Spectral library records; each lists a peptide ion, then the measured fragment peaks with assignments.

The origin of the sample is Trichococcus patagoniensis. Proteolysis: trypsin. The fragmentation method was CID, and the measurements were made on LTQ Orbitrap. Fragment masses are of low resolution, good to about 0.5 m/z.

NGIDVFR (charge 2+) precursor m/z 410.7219
536.29(100) [y4]
401.65(79) [precursor-18^2+]
285.17(65) [b3]
392.12(52)
393.22(30)
649.24(27) [y5]
322.24(26) [y2]
535.62(17)
374.78(11)
382.05(11)
421.26(11) [y3]
482.08(11)
364.27(11)
380.84(10)
171.99(10) [b2]
706.27(9) [y6]
267.38(9)
348.32(9)
284.54(9)
383.13(9)
367.54(8)
400.14(7) [b4]
223.85(7)
373.81(7)
573.25(7)
558.57(6)
350.02(6)
394.53(6)
378.07(6)
716.23(6)
366.13(5)
256.49(5)
298.14(5)
365.16(5)
402.49(5)
481.10(4)
352.43(4)
333.86(4)
196.84(4)
307.21(4)
Confidence: confident

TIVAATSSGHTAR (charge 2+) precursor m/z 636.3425
529.20(100) [y11^2+]
816.32(72) [y8]
627.44(71) [precursor-18^2+]
887.30(52) [y9]
958.38(41) [y10]
715.11(39) [y7]
626.58(29)
438.01(24)
628.46(22)
479.83(22) [y10^2+]
621.77(20)
618.13(18)
520.11(16)
1026.24(15)
215.01(14) [b2]
541.20(14) [y5]
520.96(13)
888.44(13) [y9 isotope]
959.51(11) [y10 isotope]
313.69(11)
617.42(10)
1057.48(10) [y11]
605.47(10)
530.25(10)
613.71(9)
817.43(9) [y8 isotope]
925.17(9)
555.01(8)
384.54(8)
214.34(8)
620.01(8)
746.88(8)
600.53(7)
623.99(7)
625.12(7)
716.25(7) [y7 isotope]
957.57(7)
940.39(7) [y10-18]
480.49(7)
747.81(6)
Confidence: confident